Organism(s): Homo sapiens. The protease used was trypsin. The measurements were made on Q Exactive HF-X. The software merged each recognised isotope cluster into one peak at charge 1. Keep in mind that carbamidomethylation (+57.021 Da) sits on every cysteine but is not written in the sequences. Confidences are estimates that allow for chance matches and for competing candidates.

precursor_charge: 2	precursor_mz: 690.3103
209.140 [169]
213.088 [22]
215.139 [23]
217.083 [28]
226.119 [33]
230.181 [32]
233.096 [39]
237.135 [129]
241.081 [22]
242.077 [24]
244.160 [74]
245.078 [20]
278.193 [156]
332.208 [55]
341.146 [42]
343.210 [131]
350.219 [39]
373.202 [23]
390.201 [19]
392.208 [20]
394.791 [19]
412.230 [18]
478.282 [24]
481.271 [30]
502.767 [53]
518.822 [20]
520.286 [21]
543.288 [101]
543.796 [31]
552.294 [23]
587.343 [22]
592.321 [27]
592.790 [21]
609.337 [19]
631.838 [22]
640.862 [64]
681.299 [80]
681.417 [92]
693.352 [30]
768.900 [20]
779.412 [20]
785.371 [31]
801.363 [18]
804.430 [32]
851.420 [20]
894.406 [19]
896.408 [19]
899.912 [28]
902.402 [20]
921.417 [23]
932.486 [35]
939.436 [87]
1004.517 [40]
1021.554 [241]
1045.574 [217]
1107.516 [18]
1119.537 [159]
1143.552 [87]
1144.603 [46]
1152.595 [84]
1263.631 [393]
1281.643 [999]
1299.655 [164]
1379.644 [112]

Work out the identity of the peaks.
y3 = 343.210 | y6 2+ = 390.201 | y7 = 894.406 | y9 = 1119.537 | y4-H3PO4 = 412.230 | y6-H3PO4 = 681.417 | y9-H3PO4 = 1021.554 | y10-H3PO4 = 1152.595 | b8-H3PO4 = 939.436 | b10-H3PO4 = 1107.516 | a2 = 233.096 | precursor-H2O 2+ = 681.299 | int. PQD = 341.146

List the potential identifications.
EMPQDLRS(+79.97)PAR 99%

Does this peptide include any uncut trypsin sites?
The count is 1, after R7.

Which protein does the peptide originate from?
Small glutamine-rich tetratricopeptide repeat-containing protein alpha (SGTA, O43765), residues 70 to 80.

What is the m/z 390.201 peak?
What appears at m/z 390.201 is y6 2+, namely the last 6 residues (LRSPAR), charge 2+.

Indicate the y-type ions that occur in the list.
y3, y6, y7 and y9.